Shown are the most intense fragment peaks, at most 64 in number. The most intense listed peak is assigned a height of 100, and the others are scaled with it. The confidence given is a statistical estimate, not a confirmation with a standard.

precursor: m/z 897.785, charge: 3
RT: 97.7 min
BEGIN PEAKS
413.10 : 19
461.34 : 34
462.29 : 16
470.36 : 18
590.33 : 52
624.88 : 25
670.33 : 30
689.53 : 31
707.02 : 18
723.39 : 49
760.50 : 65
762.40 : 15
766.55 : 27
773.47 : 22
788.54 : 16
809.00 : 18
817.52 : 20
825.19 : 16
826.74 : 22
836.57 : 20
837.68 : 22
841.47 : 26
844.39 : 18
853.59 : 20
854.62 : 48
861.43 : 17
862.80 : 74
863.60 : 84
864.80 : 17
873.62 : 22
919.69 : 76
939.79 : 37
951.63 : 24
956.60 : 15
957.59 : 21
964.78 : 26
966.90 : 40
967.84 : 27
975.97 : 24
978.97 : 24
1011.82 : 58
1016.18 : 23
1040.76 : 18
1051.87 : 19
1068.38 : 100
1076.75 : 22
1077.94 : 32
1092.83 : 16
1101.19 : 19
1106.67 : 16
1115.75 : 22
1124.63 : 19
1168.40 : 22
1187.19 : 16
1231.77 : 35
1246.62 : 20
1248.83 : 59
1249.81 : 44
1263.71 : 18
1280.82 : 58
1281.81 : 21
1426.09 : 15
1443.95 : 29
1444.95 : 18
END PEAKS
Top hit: STLSVTC[Propionamide]LVTGFYPDYIAVEWQK
Confidence in the match: 0.65
Other possibilities: another sequence or form (prob. 0.35)
Measured neutral mass: 2690.333 Da
Fragment ions: 461.34: y3, 470.36: b5-H2O, 590.33: y4, 689.53: y5, 760.50: y6, 873.62: y7, 957.59: b9-H2O or b17-H2O^2, 966.90: b17^2, 1051.87: b19^2, 1076.75: b10, 1248.83: y10, 1249.81: y10 isotope, 1280.82: b12, 1281.81: b12 isotope, 1443.95: b13, 1444.95: b13 isotope

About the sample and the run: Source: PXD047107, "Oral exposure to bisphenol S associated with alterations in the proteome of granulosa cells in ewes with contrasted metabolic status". Derived from Ovis aries. The study examines how chronic oral bisphenol S exposure (0 or 50 µg/kg/day) affects the granulosa cell proteome of ewes on restricted or well-fed diets, in a 2x2 design with 4 pooled biological replicates per group. Granulosa cells lysed in SDS buffer; 50 µg protein run on SDS-PAGE, cut into 4 strips, in-gel reduced, alkylated, trypsin digested, C18 cleaned; nanoLC (C18, 90 min gradient) on LTQ Orbitrap Velos Pro, positive DDA top-20 CID. Recorded for this sample: strain: Ile-de-France; material: granulosa cells from preovulatory follicles; fraction: gel band 2. Protein cleavage by trypsin. MS used: LTQ Orbitrap Velos. MS2 resolution: low (0.5 m/z tolerance).